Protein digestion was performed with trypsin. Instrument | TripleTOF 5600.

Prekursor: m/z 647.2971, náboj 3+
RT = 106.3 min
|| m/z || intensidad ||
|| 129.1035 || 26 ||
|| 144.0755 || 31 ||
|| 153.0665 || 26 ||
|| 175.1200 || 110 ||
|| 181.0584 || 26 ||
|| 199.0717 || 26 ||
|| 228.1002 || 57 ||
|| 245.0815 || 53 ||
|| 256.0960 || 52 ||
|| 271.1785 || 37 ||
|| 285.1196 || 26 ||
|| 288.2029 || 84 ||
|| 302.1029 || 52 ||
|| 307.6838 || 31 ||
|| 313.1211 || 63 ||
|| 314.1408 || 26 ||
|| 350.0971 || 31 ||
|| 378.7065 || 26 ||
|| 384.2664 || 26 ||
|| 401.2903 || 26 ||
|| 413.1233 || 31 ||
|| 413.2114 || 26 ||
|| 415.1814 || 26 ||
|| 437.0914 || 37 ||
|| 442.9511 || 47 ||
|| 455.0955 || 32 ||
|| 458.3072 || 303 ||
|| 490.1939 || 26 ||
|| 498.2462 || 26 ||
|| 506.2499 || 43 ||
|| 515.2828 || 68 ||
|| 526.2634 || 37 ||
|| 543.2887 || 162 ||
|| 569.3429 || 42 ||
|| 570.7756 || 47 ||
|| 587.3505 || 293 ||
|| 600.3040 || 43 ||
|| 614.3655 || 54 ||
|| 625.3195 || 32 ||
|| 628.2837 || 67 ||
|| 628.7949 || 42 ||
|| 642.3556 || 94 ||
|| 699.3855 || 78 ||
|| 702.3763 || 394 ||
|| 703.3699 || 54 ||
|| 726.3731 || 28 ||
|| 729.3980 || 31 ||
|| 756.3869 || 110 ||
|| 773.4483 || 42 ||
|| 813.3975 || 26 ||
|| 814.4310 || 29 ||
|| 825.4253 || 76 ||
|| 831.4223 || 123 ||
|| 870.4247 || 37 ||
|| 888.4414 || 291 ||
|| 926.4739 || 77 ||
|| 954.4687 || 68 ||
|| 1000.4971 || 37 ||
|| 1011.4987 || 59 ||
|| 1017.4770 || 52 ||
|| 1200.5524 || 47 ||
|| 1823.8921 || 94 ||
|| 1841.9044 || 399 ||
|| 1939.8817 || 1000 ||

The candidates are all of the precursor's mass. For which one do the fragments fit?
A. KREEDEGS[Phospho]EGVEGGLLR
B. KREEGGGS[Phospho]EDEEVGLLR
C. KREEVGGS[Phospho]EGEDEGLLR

The answer is C.

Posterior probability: 99%
Interpreted peaks: y1 175.1200; y2-NH3 271.1785; y2 288.2029; b7 2+ 378.7065; y3-NH3 384.2664; y3 401.2903; b8-H3PO4 2+ 413.2114; internal EEVG 415.1814; y4 458.3072; b10-H3PO4 2+ 506.2499; b4-NH3 526.2634; b4 543.2887; y5-H2O 569.3429; b11-H3PO4 2+ 570.7756; y5 587.3505; a5 614.3655; b5-NH3 625.3195; b12-H3PO4 2+ 628.2837; b5 642.3556; b6 699.3855; y6 702.3763; b7 756.3869; y7-H2O 813.3975; b8-H3PO4 825.4253; y7 831.4223; y8-H2O 870.4247; y8 888.4414; b9-H3PO4 954.4687; b10-H3PO4 1011.4987; y9 1017.4770; y12-H3PO4 1200.5524; prec 1939.8817